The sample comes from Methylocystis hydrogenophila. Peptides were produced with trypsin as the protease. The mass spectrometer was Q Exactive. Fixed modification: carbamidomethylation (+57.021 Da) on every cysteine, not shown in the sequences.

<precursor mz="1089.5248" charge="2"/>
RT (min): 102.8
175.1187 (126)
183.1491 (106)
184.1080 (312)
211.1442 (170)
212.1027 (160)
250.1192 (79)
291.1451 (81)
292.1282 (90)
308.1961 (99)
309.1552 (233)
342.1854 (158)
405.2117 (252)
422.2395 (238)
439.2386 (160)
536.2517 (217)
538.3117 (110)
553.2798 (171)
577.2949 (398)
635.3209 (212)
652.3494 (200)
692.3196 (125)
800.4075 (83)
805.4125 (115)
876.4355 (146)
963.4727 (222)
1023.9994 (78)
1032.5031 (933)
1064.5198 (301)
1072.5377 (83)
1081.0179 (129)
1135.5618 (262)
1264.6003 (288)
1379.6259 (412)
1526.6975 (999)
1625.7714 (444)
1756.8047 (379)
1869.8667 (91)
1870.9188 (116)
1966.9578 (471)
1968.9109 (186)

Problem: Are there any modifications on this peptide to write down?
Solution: The answer is no.

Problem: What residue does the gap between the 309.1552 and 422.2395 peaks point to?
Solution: It works out to 113.0843, which fits leucine or isoleucine (L/I) (residue mass 113.0841).

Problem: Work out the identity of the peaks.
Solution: y1+ +R 175.1187, y3+ +TE 405.2117, y5+ +AT 577.2949, y6+ +D 692.3196, y8+ +AL 876.4355, y9+ +S 963.4727, y10+ +T 1064.5198, y11+ +A 1135.5618, y12+ +E 1264.6003, y13+ +D 1379.6259, y14+ +F 1526.6975, y15+ +V 1625.7714, y16+ +M 1756.8047, y18+ +PI 1966.9578, y19++ +P 1032.5031, b2+ +NP 212.1027, b3+ +P 309.1552, b4+ +I 422.2395, b5+ +M 553.2798, b6+ +V 652.3494, b3-H2O+ 291.1451, b3-NH3+ 292.1282, b5-NH3+ 536.2517, b6-NH3+ 635.3209, a2+ 184.1080, parent-NH3++ 1081.0179, int(PI-CO) 183.1491, int(PI) 211.1442, int(PPI) 308.1961, int(PIM) 342.1854, int(PPIM) 439.2386

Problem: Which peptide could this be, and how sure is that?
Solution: NPPIMVFDEATSALDATTER - almost certain

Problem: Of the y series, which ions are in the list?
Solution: y1, y3, y5, y6, y8, y9, y10, y11, y12, y13, y14, y15, y16, y18 and y19.

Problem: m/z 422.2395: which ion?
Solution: You are looking at b4+ at m/z 422.2395, which corresponds to the first 4 residues (NPPI), charge 1+.

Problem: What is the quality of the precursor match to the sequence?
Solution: theoretical_mz=1089.5228; error=+1.8 ppm.